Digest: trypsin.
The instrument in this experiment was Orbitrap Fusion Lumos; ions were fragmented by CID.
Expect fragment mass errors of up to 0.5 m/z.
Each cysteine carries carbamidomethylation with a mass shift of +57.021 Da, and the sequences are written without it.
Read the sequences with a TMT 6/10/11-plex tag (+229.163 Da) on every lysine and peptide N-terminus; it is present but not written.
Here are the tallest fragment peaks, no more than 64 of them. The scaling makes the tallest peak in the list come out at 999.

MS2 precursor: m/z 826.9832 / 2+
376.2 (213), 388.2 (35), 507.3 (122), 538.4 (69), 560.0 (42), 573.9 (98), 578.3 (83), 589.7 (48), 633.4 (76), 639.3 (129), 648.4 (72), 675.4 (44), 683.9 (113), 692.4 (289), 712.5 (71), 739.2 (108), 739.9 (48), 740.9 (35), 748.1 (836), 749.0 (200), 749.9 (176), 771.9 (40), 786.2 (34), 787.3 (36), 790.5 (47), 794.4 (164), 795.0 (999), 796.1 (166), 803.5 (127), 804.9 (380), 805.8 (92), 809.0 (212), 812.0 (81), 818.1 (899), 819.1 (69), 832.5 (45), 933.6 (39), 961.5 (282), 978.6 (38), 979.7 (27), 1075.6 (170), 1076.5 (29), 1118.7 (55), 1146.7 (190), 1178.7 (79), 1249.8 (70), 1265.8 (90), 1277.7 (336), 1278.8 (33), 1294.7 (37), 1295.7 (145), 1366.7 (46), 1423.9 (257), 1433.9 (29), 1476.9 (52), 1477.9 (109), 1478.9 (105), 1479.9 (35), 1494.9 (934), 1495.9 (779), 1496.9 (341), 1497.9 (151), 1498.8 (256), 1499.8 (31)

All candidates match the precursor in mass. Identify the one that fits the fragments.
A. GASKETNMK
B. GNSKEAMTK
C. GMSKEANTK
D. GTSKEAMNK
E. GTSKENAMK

E; GTSKENAMK. Matched b and y ions by option: 10 for A, 5 for B, 5 for C, 13 for D and 19 for E.

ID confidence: firm
Annotated peaks: 376.2 is y1, 507.3 is y2, 578.3 is y3, 692.4 is y4, 1178.7 is y6, 1265.8 is y7, 633.4 is y7^2+, 1366.7 is y8, 683.9 is y8^2+, 388.2 is b2, 832.5 is b4, 961.5 is b5, 1075.6 is b6, 538.4 is b6^2+, 1146.7 is b7, 573.9 is b7^2+, 1277.7 is b8, 639.3 is b8^2+, 675.4 is y4-NH3, 933.6 is a5, 1118.7 is a7, 818.1 is parent-H2O^2+, 1076.5 is b6 13C, 1278.8 is b8 13C